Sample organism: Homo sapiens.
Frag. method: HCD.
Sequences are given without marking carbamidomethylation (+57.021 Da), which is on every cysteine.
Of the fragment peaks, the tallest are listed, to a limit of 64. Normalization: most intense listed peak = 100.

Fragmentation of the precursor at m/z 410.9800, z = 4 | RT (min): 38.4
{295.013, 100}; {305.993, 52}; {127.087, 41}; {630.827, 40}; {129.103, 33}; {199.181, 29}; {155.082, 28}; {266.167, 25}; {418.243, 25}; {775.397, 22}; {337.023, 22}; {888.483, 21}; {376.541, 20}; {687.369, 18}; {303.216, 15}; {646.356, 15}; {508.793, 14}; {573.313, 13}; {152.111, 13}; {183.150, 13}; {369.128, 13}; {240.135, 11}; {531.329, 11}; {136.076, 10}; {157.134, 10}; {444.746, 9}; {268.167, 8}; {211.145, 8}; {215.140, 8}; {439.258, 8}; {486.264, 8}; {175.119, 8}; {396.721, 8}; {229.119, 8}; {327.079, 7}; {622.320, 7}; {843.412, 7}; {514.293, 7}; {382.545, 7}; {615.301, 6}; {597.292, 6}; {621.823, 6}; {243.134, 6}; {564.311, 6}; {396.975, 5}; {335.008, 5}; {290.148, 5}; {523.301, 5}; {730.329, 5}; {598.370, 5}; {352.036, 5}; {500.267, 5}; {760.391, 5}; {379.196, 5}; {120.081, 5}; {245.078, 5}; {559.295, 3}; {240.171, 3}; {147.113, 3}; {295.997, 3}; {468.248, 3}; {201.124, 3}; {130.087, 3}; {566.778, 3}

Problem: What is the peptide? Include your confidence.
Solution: GPLIDEKLEDIDRK
Confidence: firm

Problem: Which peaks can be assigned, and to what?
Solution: 147.113 y1 +K | 303.216 y2 +R | 152.111 y2^2+ | 418.243 y3 +D | 531.329 y4 +I | 266.167 y4^2+ | 646.356 y5 +D | 775.397 y6 +E | 888.483 y7 +L | 444.746 y7^2+ | 508.793 y8^2+ +K | 573.313 y9^2+ +E | 382.545 y9^3+ | 630.827 y10^2+ +D | 687.369 y11^2+ +I | 396.721 y13^4+ +PL | 155.082 b2 +GP | 268.167 b3 +L | 129.103 y1-H2O | 130.087 y1-NH3 | 379.196 y6-H2O^2+ | 564.311 y9-H2O^2+ | 621.823 y10-H2O^2+ | 622.320 y10-NH3^2+ | 127.087 a2 | 240.171 a3 | 183.150 int PL-CO | 201.124 int ID-CO | 211.145 int PL | 215.140 int LE-CO | 229.119 int ID | 243.134 int LE | 245.078 int DE | 439.258 int PLID | 396.975 y13^4+ isotope